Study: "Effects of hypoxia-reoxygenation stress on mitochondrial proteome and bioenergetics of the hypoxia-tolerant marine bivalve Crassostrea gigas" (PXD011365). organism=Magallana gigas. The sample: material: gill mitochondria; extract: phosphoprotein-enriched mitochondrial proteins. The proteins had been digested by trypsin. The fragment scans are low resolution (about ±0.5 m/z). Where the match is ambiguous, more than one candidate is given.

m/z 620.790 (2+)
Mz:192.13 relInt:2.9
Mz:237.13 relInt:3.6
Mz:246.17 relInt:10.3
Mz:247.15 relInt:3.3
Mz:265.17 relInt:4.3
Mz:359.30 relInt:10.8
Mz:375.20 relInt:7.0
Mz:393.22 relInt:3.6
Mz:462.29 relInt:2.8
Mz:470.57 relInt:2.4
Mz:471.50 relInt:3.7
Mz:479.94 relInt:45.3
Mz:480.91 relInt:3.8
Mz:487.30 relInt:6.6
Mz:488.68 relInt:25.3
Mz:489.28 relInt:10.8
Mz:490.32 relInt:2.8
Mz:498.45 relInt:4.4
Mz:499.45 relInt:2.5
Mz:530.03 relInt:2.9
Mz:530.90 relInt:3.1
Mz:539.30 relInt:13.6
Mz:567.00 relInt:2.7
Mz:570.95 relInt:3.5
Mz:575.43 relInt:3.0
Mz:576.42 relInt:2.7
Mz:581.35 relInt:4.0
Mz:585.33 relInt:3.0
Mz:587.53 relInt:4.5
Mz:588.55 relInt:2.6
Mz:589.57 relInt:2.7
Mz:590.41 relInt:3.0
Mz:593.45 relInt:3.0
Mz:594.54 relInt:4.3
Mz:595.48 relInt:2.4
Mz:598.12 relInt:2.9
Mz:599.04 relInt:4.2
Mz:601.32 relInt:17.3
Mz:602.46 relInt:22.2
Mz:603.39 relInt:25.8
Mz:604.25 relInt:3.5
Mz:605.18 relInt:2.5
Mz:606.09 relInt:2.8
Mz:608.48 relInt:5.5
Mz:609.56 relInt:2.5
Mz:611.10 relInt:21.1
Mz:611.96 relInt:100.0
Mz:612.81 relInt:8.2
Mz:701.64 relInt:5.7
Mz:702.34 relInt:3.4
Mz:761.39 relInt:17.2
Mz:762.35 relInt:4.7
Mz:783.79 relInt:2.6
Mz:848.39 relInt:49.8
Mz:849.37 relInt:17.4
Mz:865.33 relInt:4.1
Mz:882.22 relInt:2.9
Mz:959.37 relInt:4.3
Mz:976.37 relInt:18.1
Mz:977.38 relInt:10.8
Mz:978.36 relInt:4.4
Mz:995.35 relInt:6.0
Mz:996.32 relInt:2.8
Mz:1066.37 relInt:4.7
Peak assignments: 246.17 (y2+), 359.30 (y3+), 487.30 (y4+), 601.32 (y5+), 761.39 (y6+), 848.39 (y7+), 976.37 (y8+), 488.68 (y8++), 539.30 (y9++), 265.17 (b2+), 393.22 (b3+), 995.35 (b8+), 1066.37 (b9+), 479.94 (y8-H2O++), 375.20 (b3-H2O+), 462.29 (b4-H2O+), 865.33 (b7-NH3+), 237.13 (a2+), 611.96 (prec-H2O++), 762.35 (y6+ M+1), 849.37 (y7+ M+1), 996.32 (b8+ M+1)
Possible sequences:
1. YTQSC[+57.0215]NQIAR | 99%
Calculated mass: 1239.5666 Da
Backbone bonds with an ion: 9 of 9
Protein: SLIT-ROBO Rho GTPase-activating protein 1 (CGI_10021472, K1Q0J3)
Protein positions: 471-480
Organism: Magallana gigas
Precursor neutral mass: 1239.565 Da
Order not fixed by the main ion series: none